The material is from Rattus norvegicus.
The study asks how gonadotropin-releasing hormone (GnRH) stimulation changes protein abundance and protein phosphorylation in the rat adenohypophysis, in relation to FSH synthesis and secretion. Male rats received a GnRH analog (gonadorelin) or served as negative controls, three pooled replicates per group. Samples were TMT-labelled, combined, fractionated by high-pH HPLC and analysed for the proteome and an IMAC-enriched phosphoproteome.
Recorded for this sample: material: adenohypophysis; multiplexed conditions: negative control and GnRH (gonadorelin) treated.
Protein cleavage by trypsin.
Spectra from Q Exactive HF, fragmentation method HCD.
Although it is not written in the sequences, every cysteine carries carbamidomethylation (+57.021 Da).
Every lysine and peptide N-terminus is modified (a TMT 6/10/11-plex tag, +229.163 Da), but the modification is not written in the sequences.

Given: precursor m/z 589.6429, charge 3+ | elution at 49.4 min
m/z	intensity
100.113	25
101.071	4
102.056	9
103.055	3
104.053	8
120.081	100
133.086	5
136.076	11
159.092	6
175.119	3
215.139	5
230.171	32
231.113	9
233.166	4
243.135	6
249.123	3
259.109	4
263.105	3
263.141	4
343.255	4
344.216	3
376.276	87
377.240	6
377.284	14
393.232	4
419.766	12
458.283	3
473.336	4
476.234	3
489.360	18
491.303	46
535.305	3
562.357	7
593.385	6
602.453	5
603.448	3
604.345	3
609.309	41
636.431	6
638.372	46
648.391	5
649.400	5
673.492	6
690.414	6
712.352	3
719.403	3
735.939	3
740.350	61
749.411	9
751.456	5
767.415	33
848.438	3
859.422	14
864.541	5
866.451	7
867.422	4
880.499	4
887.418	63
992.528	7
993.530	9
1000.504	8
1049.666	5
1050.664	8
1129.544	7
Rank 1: YTDMFIEFDK [99%]
Formula: C77[13C]8H125N13[15N]2O23S
Theoretical neutral mass: 1765.9003 Da
Error: +3.7 ppm
Bond coverage: 8 of 9
Order not shown by the fragments: T2-D3
Peak assignments: 102.06: immonium E; 104.05: immonium M; 120.08: immonium F; 136.08: immonium Y; 215.14: int. IE-CO; 230.17: cleaved tag; 243.14: int. IE; 263.11: int. FD; 376.28: y1; 393.23: b1; 491.30: y2; 609.31: b3; 638.37: y3; 712.35: a4; 740.35: b4; 749.41: y4-H2O; 767.42: y4; 859.42: a5; 880.50: y5; 887.42: b5; 1000.50: b6; 1129.54: b7